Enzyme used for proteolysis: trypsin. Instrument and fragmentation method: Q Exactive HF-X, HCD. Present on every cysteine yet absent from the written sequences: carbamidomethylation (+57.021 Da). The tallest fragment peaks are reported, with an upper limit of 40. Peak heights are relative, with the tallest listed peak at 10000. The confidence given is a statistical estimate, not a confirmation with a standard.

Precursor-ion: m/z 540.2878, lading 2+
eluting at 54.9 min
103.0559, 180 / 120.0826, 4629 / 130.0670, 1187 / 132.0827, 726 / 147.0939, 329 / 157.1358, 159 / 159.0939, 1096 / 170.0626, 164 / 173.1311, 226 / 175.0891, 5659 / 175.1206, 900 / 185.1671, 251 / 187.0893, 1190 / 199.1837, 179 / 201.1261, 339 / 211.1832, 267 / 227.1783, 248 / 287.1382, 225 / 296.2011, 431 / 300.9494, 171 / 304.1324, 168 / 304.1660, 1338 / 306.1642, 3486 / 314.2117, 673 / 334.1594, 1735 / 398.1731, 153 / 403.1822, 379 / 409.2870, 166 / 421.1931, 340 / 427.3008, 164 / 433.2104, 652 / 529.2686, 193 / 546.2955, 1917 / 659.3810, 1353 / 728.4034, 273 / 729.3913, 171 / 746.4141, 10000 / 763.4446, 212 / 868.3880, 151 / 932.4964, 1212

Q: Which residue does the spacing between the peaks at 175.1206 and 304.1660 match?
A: Difference 129.0454, in line with glutamate (E) (residue mass 129.0426).

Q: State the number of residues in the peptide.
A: A total of 8 residues.

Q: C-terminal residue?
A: Arginine, R.

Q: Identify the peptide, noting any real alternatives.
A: FWSILEER (near certain, 99%)

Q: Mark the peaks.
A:
120.0826 → immonium F
159.0939 → immonium W
173.1311 → internal-SI-CO
175.1206 → y1
199.1837 → internal-IL-CO
201.1261 → internal-SI
227.1783 → internal-IL
287.1382 → y2-NH3
296.2011 → internal-SIL-H2O
304.1660 → y2
306.1642 → a2
314.2117 → internal-SIL
334.1594 → b2
403.1822 → b3-H2O
421.1931 → b3
433.2104 → y3
529.2686 → y4-NH3
546.2955 → y4
659.3810 → y5
728.4034 → y6-H2O
729.3913 → y6-NH3
746.4141 → y6
932.4964 → y7

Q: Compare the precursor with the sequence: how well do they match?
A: m/z (calc) = 540.2796; error = +15.1 ppm.

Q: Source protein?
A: Anaerobic ribonucleoside-triphosphate reductase (nrdD, A0AAW8RA75, Carnobacterium divergens), residues 451 to 458 (not unique: other genes encoding it, 1).